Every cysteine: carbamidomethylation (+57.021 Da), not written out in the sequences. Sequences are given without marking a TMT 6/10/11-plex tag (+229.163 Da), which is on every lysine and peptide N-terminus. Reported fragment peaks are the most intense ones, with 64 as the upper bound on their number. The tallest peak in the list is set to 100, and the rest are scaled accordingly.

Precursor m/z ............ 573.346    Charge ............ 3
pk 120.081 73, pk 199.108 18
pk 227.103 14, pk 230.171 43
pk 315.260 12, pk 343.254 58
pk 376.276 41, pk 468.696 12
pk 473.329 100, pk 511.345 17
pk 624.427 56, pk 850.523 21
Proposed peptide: IPALPEFTFPK
Match probability: 99%
Modified residues: only the fixed ones
Formula: C79[13C]8H134N14[15N]2O19
Share of listed intensity explained: 97%
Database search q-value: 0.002
Source protein: Apolipoprotein Bb, tandem duplicate 1 isoform X1 (apobb.1, A0A8M2B7H0)
Protein positions: 1207-1217
Measured neutral mass: 1717.016 Da
Peak identities: 120.081 -> immonium F | 199.108 -> internal-PE-CO | 227.103 -> internal-PE | 230.171 -> whole tag | 315.260 -> a1 | 343.254 -> b1 | 376.276 -> y1 | 473.329 -> y2 | 511.345 -> b3 | 624.427 -> b4 | 850.523 -> b6

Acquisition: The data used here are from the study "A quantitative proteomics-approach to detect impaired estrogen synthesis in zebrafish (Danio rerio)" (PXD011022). Sample from Danio rerio. The protease here was trypsin. Measured on Q Exactive.